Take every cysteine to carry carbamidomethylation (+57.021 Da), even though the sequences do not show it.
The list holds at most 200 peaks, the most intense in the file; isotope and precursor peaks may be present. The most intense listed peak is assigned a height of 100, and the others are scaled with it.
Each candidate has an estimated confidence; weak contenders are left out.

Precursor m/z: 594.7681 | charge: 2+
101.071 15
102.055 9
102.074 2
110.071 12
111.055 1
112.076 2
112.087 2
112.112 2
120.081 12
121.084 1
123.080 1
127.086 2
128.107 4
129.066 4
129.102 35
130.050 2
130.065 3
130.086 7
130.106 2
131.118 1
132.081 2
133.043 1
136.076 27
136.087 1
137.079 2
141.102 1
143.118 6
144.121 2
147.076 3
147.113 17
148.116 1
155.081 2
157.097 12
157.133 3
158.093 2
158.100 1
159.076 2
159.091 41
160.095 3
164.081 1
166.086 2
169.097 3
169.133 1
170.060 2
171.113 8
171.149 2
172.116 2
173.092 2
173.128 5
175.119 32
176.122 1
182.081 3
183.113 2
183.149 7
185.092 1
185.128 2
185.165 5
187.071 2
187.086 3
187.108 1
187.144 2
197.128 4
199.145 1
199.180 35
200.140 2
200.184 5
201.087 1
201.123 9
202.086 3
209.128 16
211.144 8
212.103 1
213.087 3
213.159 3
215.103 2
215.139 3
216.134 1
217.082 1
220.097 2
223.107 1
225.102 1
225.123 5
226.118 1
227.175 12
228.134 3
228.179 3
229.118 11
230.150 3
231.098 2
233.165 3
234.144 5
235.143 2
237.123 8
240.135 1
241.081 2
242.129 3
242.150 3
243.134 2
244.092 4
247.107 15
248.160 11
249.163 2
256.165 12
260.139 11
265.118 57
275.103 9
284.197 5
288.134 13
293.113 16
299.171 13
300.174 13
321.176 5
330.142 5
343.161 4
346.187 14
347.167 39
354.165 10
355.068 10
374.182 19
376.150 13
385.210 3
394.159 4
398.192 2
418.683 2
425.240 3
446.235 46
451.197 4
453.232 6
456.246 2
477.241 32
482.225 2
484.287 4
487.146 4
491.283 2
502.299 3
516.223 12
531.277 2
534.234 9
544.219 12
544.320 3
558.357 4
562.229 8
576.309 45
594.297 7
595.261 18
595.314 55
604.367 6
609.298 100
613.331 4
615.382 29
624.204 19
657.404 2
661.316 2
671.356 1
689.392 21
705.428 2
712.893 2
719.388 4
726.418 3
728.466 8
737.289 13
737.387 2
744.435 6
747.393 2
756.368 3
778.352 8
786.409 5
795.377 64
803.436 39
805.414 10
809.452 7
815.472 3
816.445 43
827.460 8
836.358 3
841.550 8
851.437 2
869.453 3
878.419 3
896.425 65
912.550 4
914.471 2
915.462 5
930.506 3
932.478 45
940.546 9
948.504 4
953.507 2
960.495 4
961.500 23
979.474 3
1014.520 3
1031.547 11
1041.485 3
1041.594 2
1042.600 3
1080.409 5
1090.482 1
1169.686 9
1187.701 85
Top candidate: EYTWYVGDR
Assignment confidence: 99%
Runners-up: -
Modifications: none | Elemental formula: C55H73N13O17 | Error: -2.6 ppm | Explained intensity: 31% | Backbone bonds with an ion: 6 of 8 | Precursor neutral mass: 1187.522 Da | Order taken from the database: E1-Y2, G7-D8
Peaks accounted for: 102.055 [a(1)], 112.087 [immonium R-NH3], 136.076 [immonium Y], 137.079 [immonium Y isotope], 158.093 [y(1)-NH3], 159.091 [immonium W], 160.095 [immonium W isotope], 175.119 [y(1)], 176.122 [y(1) isotope], 265.118 [a(2)], 275.103 [b(2)-H2O], 293.113 [b(2)], 330.142 [y(3)-NH3], 347.167 [y(3)], 376.150 [b(3)-H2O], 394.159 [b(3)], 398.192 [y(6)^2], 446.235 [y(4)], 451.197 [int(YTW)], 562.229 [b(4)-H2O], 609.298 [y(5)], 778.352 [y(6)-NH3], 795.377 [y(6)], 878.419 [y(7)-H2O], 896.425 [y(7)], 1041.485 [y(8)-H2O]

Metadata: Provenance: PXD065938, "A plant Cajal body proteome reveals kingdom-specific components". Derived from Nicotiana benthamiana. Experimental condition: material: leaf nuclear fractions and isolated Cajal bodies; extract: fluorescence-activated sorted nuclei and particles, crosslink reversed; method: label-free, Orbitrap Exploris 480, top20 HCD; pooled peak list. Digested with trypsin. Peaks come from MaxQuant's processed lists, in which most multiply charged fragments are given as 1+.